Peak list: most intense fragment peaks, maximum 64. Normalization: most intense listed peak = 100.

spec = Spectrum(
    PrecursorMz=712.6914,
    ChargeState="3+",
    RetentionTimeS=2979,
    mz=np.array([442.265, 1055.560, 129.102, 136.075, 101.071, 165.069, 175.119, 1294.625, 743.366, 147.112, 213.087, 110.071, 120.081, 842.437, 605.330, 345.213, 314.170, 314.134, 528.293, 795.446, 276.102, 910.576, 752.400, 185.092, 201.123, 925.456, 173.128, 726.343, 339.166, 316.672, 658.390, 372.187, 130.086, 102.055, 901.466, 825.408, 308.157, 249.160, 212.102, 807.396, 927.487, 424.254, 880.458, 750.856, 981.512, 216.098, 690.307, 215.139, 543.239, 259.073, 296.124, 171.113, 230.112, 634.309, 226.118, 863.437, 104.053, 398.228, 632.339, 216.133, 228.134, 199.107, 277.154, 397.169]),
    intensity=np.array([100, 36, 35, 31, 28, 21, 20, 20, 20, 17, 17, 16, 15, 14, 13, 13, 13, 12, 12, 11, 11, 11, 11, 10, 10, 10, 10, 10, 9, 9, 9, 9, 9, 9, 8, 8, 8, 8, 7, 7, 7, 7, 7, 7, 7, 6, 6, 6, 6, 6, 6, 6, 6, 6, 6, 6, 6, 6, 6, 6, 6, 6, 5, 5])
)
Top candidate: SKDLGNQVPDTTQFYPPTK [0.99]
Formula: C95H146N24O32
Calculated mass: 2135.0535 Da
Precursor mass error: -0.5 ppm
Cleavages seen: 11 of 18
Observed mass: 2135.052 Da
Stretches of unproven order: S1-K2, D3-N6, P9-T11, P17-T18
Peak assignments: 101.071: immonium Q, 120.081: immonium F, 129.102: y1-H2O, 130.086: y1-NH3, 136.075: immonium Y, 147.112: y1, 171.113: int LG, 185.092: int PD-CO, 199.107: b2-NH3, 212.102: int TQ-H2O, 213.087: int PD, 216.133: b2, 228.134: int QV, 230.112: int TQ, 308.157: b6++, 314.134: b3-NH3, 345.213: y3, 372.187: b7++, 424.254: y4-H2O, 442.265: y4, 543.239: int PDTTQ, 605.330: y5, 690.307: int PDTTQF, 726.343: b7-NH3, 743.366: b7, 752.400: y6, 825.408: b8-NH3, 842.437: b8, 863.437: y7-NH3, 880.458: y7, 981.512: y8, 1294.625: y11

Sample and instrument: Sample origin: Drosophila melanogaster. Digestion of the proteins employed trypsin. Data were collected with HCD fragmentation on Q Exactive.